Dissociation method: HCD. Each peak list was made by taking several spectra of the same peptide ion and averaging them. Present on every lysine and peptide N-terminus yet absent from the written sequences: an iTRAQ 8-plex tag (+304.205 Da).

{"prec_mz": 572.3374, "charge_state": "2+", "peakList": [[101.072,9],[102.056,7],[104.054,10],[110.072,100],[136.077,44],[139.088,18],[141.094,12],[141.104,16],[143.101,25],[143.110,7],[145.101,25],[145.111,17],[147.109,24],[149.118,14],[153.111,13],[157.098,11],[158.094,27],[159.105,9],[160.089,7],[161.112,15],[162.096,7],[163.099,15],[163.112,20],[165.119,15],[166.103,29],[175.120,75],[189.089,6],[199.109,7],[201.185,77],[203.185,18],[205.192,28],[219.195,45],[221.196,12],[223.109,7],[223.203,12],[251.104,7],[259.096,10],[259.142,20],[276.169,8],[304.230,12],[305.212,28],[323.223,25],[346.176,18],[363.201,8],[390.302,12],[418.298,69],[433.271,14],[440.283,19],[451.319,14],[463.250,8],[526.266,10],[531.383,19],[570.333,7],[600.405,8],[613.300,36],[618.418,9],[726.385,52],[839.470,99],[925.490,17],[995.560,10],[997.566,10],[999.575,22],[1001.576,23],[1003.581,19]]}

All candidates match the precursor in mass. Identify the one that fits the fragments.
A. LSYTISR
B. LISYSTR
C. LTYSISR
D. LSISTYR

B: LISYSTR. Counting the matched b and y ions gives 3 for A, 9 for B, 3 for C and 5 for D.

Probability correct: 99%
Assignments: 136.077 = Imm-Y, 158.094 = y1-NH3, 175.120 = y1, 259.142 = y2-NH3, 276.169 = y2, 305.212 = whole tag, 346.176 = y3-NH3, 363.201 = y3, 390.302 = a1, 418.298 = b1, 526.266 = y4, 531.383 = b2, 600.405 = b3-H2O, 613.300 = y5, 618.418 = b3, 726.385 = y6